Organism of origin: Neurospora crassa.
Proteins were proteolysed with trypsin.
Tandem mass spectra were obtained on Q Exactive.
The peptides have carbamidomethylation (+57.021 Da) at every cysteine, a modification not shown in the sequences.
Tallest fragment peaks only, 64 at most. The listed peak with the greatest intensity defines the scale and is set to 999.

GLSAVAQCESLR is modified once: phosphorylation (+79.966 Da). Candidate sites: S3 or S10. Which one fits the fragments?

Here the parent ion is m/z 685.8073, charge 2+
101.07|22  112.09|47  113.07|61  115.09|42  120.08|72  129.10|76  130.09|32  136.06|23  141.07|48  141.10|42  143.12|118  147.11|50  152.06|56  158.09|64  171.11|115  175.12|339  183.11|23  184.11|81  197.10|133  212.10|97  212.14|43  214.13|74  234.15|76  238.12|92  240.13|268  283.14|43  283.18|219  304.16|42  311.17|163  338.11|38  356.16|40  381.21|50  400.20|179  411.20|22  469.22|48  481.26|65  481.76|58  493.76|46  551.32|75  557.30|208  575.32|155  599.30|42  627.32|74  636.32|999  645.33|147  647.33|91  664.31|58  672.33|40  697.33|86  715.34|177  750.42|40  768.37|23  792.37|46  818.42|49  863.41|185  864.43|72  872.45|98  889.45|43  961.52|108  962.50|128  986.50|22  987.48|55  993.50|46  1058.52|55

Checked against y5 at 664.31, y6 at 792.37 and y7 at 863.41: S3 fits, no fit for S10. The modified site is S3, giving GLS[Phospho]AVAQCESLR.

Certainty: 95%
What each peak is: 175.12 [y1] | 664.31 [y5] | 792.37 [y6] | 863.41 [y7] | 171.11 [b2] | 338.11 [b3] | 158.09 [y1-NH3] | 240.13 [b3-H3PO4] | 311.17 [b4-H3PO4] | 143.12 [a2] | 101.07 [imm Q] | 112.09 [imm R-NH3]